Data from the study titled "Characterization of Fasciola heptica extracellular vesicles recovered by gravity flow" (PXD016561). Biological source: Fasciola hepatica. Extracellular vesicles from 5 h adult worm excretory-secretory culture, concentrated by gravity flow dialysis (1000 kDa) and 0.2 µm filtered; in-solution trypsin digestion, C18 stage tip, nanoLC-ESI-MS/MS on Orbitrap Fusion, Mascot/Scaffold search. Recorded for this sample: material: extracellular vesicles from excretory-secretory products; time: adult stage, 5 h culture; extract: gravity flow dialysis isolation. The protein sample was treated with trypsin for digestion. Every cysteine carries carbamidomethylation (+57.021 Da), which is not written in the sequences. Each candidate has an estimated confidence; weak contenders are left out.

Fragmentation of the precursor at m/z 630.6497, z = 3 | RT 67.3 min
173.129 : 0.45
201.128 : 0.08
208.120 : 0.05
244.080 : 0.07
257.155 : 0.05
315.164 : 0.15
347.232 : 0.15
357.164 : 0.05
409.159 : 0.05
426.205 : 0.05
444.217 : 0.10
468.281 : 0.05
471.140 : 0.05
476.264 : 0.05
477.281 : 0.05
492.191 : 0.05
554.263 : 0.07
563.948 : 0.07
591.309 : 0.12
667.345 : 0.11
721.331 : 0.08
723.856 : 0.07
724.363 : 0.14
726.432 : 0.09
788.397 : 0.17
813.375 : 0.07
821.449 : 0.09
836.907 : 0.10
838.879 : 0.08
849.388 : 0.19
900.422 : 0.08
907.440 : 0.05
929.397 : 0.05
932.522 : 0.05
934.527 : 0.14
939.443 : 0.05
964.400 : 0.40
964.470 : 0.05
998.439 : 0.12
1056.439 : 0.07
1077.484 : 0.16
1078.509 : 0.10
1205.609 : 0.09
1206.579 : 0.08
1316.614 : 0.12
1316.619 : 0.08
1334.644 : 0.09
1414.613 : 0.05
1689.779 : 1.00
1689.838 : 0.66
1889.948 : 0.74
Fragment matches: [(347.232, "y3"), (476.264, "y4"), (591.309, "y5"), (849.388, "y7"), (964.400, "y8"), (1077.484, "y9"), (1205.609, "y10"), (723.856, "y12 2+"), (788.397, "y13 2+"), (1689.838, "y14"), (563.948, "y14 3+"), (201.128, "b2"), (315.164, "b3"), (444.217, "b4"), (1316.619, "y11-NH3"), (836.907, "y14-NH3 2+"), (426.205, "b4-H2O"), (667.345, "b6-H2O"), (173.129, "a2"), (1889.948, "parent")]
Top candidate: SINEIQKLDEEDESLK
P(correct): 99%
Chemical formula: C79H132N20O33; Calculated monoisotopic mass: 1888.9266 Da; Mass error: +0.4 ppm; Share of listed intensity explained: 56%; Cleavages seen: 10 of 15; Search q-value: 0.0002; Observed mass: 1888.927 Da; Residues whose order the peaks leave open: S1-I2, I5-Q6, S14-K16